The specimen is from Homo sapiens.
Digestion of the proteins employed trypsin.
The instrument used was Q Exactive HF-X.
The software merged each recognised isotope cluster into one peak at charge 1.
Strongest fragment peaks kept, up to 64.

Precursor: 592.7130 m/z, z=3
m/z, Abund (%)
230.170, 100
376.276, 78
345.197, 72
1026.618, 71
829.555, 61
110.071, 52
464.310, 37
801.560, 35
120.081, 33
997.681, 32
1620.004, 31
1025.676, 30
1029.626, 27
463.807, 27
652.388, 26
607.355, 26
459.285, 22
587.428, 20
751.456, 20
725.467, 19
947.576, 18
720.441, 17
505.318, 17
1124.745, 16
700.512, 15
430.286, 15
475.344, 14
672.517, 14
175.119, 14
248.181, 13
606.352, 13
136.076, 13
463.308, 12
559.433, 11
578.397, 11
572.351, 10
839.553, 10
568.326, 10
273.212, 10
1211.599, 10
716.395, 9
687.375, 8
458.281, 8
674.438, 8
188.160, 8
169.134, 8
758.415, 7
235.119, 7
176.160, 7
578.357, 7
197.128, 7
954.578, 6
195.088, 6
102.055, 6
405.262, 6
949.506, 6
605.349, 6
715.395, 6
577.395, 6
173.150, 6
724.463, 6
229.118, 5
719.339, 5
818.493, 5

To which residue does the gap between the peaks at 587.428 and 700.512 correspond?
That is a gap of 113.084, so it matches leucine or isoleucine (L/I) (residue mass 113.084).

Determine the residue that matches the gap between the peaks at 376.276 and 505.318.
The distance between the peaks is 129.042, which fits the residue mass of glutamate (E), 129.043.

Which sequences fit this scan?
(+229.16)-K(+229.16)LEPVVFEK(+229.16) (confident)

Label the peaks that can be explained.
mz,ion
376.276,y1 +K(+229.16)
505.318,y2 +E
652.388,y3 +F
751.456,y4 +V
947.576,y6 +PV
587.428,b1 +(+229.16)-K(+229.16)
700.512,b2 +L
829.555,b3 +E
463.807,b4^2 +P
1025.676,b5 +V
1124.745,b6 +V
559.433,a1
672.517,a2
801.560,a3
997.681,a5
102.055,E immonium
120.081,F immonium
230.170,tag ion